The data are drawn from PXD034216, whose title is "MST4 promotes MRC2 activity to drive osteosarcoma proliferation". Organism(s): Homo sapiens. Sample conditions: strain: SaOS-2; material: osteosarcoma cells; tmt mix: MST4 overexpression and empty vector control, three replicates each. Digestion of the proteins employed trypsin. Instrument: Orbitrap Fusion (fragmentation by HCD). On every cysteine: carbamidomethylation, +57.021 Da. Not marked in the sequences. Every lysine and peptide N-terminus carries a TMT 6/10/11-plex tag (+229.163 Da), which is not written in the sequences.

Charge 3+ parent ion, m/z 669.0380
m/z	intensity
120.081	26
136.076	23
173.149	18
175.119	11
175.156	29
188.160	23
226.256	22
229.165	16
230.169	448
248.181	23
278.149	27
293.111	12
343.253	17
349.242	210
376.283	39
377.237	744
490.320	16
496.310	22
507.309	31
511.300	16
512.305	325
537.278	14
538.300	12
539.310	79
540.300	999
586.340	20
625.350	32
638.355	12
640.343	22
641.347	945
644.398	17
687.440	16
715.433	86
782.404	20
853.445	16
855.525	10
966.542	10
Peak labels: intact tag 230.169, b5+ 715.433, y1+ 376.283, y2+ 507.309, imm(F) 120.081, y5+ 782.404, b4+ 644.398, b1+ 343.253, b2+ 490.320, y6+ 853.445, a5+ 687.440, y3+ 638.355
Rank 1: LFPGAPPTAAAGSMMK, 90%
Calculated monoisotopic mass: 2004.0942 Da
Precursor error: -1.0 ppm
Intensity explained: 17%
Cleavages seen: 9 of 15
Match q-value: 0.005
Protein: Transcription factor JunD (JUND, P17535)
Organism: Homo sapiens
Precursor neutral mass: 2004.092 Da
Order not fixed by the main ion series: P3-G4, P6-A10, G12-S13